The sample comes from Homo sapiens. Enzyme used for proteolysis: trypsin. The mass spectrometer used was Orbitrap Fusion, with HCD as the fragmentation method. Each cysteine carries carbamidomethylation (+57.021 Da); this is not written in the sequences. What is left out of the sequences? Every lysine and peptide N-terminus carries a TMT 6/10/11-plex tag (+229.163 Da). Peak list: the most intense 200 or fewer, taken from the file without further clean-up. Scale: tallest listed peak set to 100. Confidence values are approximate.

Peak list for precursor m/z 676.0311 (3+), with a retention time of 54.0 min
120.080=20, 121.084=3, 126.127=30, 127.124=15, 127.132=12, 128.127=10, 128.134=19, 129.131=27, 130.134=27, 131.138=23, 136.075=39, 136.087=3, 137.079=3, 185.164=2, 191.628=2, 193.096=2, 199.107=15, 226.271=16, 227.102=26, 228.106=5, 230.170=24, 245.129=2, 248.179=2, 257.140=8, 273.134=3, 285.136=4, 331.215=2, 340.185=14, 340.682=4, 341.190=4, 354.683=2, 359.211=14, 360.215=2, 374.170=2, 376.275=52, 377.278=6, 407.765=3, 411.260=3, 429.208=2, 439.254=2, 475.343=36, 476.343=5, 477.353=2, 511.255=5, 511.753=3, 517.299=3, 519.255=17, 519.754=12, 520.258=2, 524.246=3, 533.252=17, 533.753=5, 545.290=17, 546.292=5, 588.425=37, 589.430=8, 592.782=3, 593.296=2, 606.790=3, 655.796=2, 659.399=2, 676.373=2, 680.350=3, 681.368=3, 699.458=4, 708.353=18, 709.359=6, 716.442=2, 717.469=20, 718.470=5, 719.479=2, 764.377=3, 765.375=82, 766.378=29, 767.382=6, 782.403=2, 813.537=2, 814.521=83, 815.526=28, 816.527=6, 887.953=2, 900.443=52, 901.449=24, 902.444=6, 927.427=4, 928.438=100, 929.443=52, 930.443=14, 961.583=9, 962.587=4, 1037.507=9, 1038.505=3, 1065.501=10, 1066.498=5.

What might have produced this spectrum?
1) EWYGYHFPELVK (99%)

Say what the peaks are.
immonium F 120.080
immonium F M+1 121.084
reporter ion 126.127
reporter ion 127.124
reporter ion 127.132
reporter ion 128.127
reporter ion 128.134
reporter ion 129.131
reporter ion 130.134
reporter ion 131.138
immonium Y 136.075
immonium Y M+1 137.079
int(PE-CO) 199.107
int(PE) 227.102
int(PE) M+1 228.106
cleaved tag 230.170
int(FP) 245.129
int(HF-CO) 257.140
int(HF) 285.136
a(1) 331.215
int(PEL) 340.185
int(PEL) M+1 341.190
b(1) 359.211
b(1) M+1 360.215
int(FPE) 374.170
y(1) 376.275
y(1) M+1 377.278
y(5)²⁺ 407.765
int(PELV) 439.254
y(2) 475.343
y(2) M+1 476.343
a(2) 517.299
b(6)-H2O²⁺ 524.246
b(6)²⁺ 533.252
b(6)²⁺ M+1 533.753
b(2) 545.290
b(2) M+1 546.292
y(3) 588.425
y(3) M+1 589.430
b(7)²⁺ 606.790
y(4)-H2O 699.458
b(3) 708.353
b(3) M+1 709.359
y(4) 717.469
y(4) M+1 718.470
y(4) M+2 719.479
b(4) 765.375
b(4) M+1 766.378
b(4) M+2 767.382
y(5) 814.521
y(5) M+1 815.526
y(5) M+2 816.527
a(5) 900.443
a(5) M+1 901.449
a(5) M+2 902.444
b(5) 928.438
b(5) M+1 929.443
b(5) M+2 930.443
y(6) 961.583
y(6) M+1 962.587
a(6) 1037.507
a(6) M+1 1038.505
b(6) 1065.501
b(6) M+1 1066.498

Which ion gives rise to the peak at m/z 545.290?
For m/z 545.290, the assignment is b(2): the first 2 residues (EW), charge 1+.

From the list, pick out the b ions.
b1, b2, b3, b4, b5, b6 and b7.

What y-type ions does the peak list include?
y1, y2, y3, y4, y5 and y6.

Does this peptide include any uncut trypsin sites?
None.